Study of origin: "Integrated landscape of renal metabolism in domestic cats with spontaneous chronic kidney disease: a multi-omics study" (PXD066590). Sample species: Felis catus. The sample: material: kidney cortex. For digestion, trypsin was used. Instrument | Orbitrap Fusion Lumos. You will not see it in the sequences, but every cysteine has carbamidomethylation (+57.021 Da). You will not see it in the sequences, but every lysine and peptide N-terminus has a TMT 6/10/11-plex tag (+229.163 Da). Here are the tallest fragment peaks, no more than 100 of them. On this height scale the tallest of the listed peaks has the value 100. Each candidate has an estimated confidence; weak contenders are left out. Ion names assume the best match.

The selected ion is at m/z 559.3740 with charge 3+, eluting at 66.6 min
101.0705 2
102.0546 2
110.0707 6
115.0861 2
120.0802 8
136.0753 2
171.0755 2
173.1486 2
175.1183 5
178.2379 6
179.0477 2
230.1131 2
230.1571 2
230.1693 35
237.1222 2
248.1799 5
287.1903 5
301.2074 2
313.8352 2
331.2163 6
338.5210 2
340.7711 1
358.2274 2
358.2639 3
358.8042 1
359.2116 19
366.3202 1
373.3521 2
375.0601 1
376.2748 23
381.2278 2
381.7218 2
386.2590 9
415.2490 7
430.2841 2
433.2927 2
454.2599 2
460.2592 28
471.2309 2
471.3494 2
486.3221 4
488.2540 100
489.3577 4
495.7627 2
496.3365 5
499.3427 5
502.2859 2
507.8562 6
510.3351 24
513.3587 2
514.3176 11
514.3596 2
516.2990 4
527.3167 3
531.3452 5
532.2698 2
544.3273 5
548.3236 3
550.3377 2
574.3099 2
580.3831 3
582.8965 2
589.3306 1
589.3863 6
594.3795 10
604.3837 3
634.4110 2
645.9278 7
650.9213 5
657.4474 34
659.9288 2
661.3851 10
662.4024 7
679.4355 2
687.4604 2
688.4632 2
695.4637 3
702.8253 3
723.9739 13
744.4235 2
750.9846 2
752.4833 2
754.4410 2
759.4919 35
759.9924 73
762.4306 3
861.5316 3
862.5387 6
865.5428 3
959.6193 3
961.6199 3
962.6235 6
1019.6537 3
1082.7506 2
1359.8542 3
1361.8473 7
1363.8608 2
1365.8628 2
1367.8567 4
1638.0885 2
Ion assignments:
376.2748	y1 +K
489.3577	y2 +I
657.4474	y4 +PA
507.8562	y5^2+ +K
589.3863	y6^2+ +Y
645.9278	y7^2+ +I
695.4637	y8^2+ +V
287.1903	b1 +G
386.2590	b2 +V
499.3427	b3 +I
662.4024	b4 +Y
1019.6537	b5 +K
510.3351	b5^2+
594.3795	b7^2+ +PA
650.9213	b8^2+ +I
358.2639	a2
471.3494	a3
634.4110	a4
136.0753	imm(Y)
230.1693	cleaved tag
Peptide call: GVIYKPAIK
Match probability: 0.99
Alternative assignments: none close
Molecular formula: C72[13C]12H141N14[15N]3O17; Monoisotopic mass: 1675.1005 Da; Mass error: -0.2 ppm; Share of listed intensity explained: 28%; Bonds covered: 7 of 8; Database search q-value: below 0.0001; Organism: Felis catus